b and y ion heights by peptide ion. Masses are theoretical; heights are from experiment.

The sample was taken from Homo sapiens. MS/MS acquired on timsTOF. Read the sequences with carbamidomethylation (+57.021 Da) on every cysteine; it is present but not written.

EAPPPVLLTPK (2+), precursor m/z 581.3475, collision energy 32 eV
298.140=49 [b3]; 458.297=49 [y4]; 571.381=32 [y5]; 591.314=25 [b6];
670.450=29 [y6]; 767.503=65 [y7]; 817.482=35 [b8]; 864.555=100 [y8];
918.529=27 [b9]; 961.608=16 [y9]

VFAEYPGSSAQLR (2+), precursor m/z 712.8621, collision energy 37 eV
247.144=21 [b2]; 318.181=29 [b3]; 447.224=34 [b4]; 487.299=28 [y4];
574.331=51 [y5]; 610.287=19 [b5]; 661.363=24 [y6]; 718.384=28 [y7];
815.437=100 [y8]; 978.500=44 [y9]; 1107.543=40 [y10]; 1178.580=27 [y11]

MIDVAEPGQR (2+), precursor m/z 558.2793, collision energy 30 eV
245.132=13 [b2]; 360.159=73 [b3]; 457.252=48 [y4]; 459.227=30 [b4];
530.264=21 [b5]; 586.294=29 [y5]; 657.331=100 [y6]; 756.400=37 [y7];
871.427=79 [y8]; 984.511=33 [y9]

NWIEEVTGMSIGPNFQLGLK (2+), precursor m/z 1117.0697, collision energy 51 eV
301.130=88 [b2]; 414.214=75 [b3]; 430.302=22 [y4]; 543.256=100 [b4];
558.361=21 [y5]; 672.299=43 [b5]; 771.367=50 [b6]; 819.472=45 [y7];
872.415=43 [b7]; 916.525=39 [y8]; 973.547=10 [y9]; 1086.631=61 [y10];
1173.663=53 [y11]; 1304.703=36 [y12]; 1361.725=24 [y13]; 1462.772=9 [y14]

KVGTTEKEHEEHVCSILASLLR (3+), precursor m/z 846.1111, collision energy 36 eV
488.319=49 [y4]; 559.356=55 [y5]; 634.861=78 [y11^2]; 672.440=42 [y6];
699.382=39 [y12^2]; 703.339=100 [b12^2]; 744.425=22 [b7]; 752.873=58 [b13^2];
785.524=24 [y7]; 832.888=62 [b14^2]; 896.954=65 [y15^2]; 1010.527=34 [b9];
1032.587=50 [y9]; 1125.065=70 [b20^2]; 1131.655=36 [y10]; 1204.616=32 [y21^2];
1268.612=40 [b11]

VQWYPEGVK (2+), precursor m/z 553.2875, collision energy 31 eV
228.134=93 [b2]; 303.203=95 [y3]; 414.214=67 [b3]; 432.245=56 [y4];
529.298=48 [y5]; 692.361=81 [y6]; 878.441=100 [y7]; 1006.499=50 [y8]

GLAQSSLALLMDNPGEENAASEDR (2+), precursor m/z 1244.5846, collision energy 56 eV
290.146=52 [y2]; 370.208=65 [b4]; 419.188=56 [y3]; 506.221=42 [y4];
544.273=44 [b6]; 577.258=39 [y5]; 657.357=47 [b7]; 728.394=100 [b8];
762.338=18 [y7]; 841.478=67 [b9]; 954.562=61 [b10]; 1085.602=46 [b11];
1174.497=32 [y11]; 1200.629=38 [b12]; 1314.672=36 [b13]; 1403.567=32 [y13];
1534.607=6 [y14]

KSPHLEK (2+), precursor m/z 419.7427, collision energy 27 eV
276.155=85 [y2]; 389.239=100 [y3]; 450.246=48 [b4]; 526.298=47 [y4];
623.351=79 [y5]; 692.373=61 [b6]; 710.383=66 [y6]

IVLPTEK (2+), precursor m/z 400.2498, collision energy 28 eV
276.155=68 [y2]; 377.203=91 [y3]; 474.256=98 [y4]; 587.340=100 [y5];
686.408=38 [y6]

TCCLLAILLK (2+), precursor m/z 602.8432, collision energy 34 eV
262.086=39 [b2]; 648.284=57 [b5]; 670.486=98 [y6]; 783.570=100 [y7];
943.601=18 [y8]

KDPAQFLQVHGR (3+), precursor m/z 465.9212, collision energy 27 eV
244.129=100 [b2]; 341.182=43 [b3]; 369.199=55 [y3]; 400.719=77 [b7^2];
412.219=34 [b4]; 468.268=40 [y4]; 492.772=34 [y8^2]; 540.278=45 [b5];
576.817=53 [y10^2]; 596.326=46 [y5]; 634.331=49 [y11^2]; 687.346=55 [b6];
709.410=61 [y6]; 800.430=41 [b7]; 856.479=30 [y7]; 984.537=31 [y8];
1055.574=57 [y9]

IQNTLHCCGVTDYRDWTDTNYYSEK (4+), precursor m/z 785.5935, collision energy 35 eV
356.193=27 [b3]; 363.187=37 [y3]; 526.251=38 [y4]; 542.737=69 [b9^2];
689.314=47 [y5]; 781.840=77 [b13^2]; 803.357=31 [y6]; 870.879=90 [y13^2];
904.405=32 [y7]; 978.916=100 [y15^2]; 1010.444=41 [b16^2]; 1019.432=29 [y8];
1120.479=39 [y9]

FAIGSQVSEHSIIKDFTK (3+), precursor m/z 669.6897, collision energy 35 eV
332.197=52 [b3]; 395.229=28 [y3]; 476.279=32 [y8^2]; 510.256=24 [y4];
544.809=61 [y9^2]; 572.275=31 [b11^2]; 604.309=49 [b6]; 638.351=75 [y5];
652.846=80 [y11^2]; 702.380=50 [y12^2]; 703.377=48 [b7]; 749.407=37 [b14^2];
751.435=21 [y6]; 766.409=67 [y13^2]; 809.925=52 [y14^2]; 838.436=100 [y15^2];
864.519=67 [y7]; 894.978=81 [y16^2]; 930.497=54 [y17^2]; 930.978=27 [b17^2];
951.551=19 [y8]; 1088.610=54 [y9]; 1217.652=23 [y10]; 1304.684=26 [y11];
1675.865=33 [y15]

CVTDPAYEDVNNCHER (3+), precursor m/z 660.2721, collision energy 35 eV
361.154=43 [b3]; 415.172=77 [y6^2]; 441.220=75 [y3]; 464.706=52 [y7^2];
476.181=33 [b4]; 573.234=20 [b5]; 586.741=85 [y9^2]; 601.251=39 [y4];
644.271=56 [b6]; 668.273=43 [y10^2]; 703.791=100 [y11^2]; 715.294=7 [y5];
752.318=60 [y12^2]; 807.334=41 [b7]; 809.831=63 [y13^2]; 829.337=74 [y6];
860.355=94 [y14^2]; 928.405=53 [y7]; 936.377=8 [b8]; 1043.432=54 [y8];
1172.475=17 [y9]; 1335.538=56 [y10]; 1406.575=36 [y11]